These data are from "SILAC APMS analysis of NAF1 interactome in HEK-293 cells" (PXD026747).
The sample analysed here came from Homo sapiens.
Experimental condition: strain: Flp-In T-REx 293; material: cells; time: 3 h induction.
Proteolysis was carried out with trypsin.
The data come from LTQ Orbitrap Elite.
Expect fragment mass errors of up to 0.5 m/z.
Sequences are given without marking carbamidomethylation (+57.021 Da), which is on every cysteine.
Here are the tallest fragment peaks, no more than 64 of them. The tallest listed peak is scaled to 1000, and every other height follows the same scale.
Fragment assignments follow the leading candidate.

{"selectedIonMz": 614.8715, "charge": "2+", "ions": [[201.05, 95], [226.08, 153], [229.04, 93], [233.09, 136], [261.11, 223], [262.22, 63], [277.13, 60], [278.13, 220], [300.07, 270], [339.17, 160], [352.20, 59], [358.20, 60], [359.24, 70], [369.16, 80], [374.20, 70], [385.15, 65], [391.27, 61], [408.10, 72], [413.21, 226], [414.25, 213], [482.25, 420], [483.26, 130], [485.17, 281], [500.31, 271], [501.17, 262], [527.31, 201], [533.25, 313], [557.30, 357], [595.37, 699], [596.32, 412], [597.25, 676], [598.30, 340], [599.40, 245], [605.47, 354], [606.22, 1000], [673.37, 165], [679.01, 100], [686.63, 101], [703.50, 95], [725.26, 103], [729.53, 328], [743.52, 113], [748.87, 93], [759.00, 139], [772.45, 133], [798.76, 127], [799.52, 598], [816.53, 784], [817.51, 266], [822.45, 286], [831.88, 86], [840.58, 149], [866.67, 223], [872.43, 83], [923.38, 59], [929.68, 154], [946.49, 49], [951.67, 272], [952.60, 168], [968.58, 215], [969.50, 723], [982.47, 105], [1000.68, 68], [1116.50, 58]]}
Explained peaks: y2 = 278.13, y3 = 391.27, y6 = 729.53, y7 = 816.53, y8 = 929.68, y9 = 1000.68, y10^2+ = 557.30, b2 = 229.04, b3 = 300.07, b4 = 413.21, b5 = 500.31, b9 = 951.67, y2-NH3 = 261.11, y3-NH3 = 374.20, y7-NH3 = 799.52, b5-H2O = 482.25, b6-H2O = 595.37, a2 = 201.05, a4 = 385.15, precursor-H2O^2+ = 606.22, b5-H2O iso1 = 483.26, y7 iso1 = 817.51, b9 iso1 = 952.60
Possible sequences: {"DIALSLPQLPR[Label:13C(6)]": "confident"}
PTMs: a heavy SILAC label on R11; Theoretical neutral mass: 1227.7283 Da; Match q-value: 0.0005; Source protein: FAST kinase domain-containing protein 2, mitochondrial (FASTKD2, Q9NYY8); Protein positions: 557-567; Taxon: Homo sapiens; Precursor neutral mass: 1227.728 Da